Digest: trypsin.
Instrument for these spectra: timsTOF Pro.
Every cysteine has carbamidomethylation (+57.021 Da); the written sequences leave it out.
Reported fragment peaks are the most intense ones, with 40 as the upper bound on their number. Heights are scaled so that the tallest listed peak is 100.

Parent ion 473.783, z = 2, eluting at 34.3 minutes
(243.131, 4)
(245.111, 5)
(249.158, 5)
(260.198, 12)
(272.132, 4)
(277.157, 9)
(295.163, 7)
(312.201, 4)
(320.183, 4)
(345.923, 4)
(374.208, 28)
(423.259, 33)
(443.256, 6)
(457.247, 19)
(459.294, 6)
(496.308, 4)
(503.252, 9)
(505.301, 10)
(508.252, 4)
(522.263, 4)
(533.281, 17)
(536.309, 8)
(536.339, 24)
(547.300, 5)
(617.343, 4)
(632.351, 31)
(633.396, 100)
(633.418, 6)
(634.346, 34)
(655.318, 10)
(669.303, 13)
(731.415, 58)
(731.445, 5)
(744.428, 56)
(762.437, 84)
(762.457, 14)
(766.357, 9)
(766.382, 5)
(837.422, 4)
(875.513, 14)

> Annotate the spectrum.
243.131 = internal IE; 260.198 = y2; 374.208 = internal PLY; 423.259 = y3; 503.252 = internal EPLY; 536.339 = y4; 633.396 = y5; 744.428 = y6-H2O; 762.437 = y6; 875.513 = y7

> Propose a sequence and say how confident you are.
AIEPLYLK
Probability: 99%
Could also be: nothing close

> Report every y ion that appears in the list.
y2, y3, y4, y5, y6 and y7.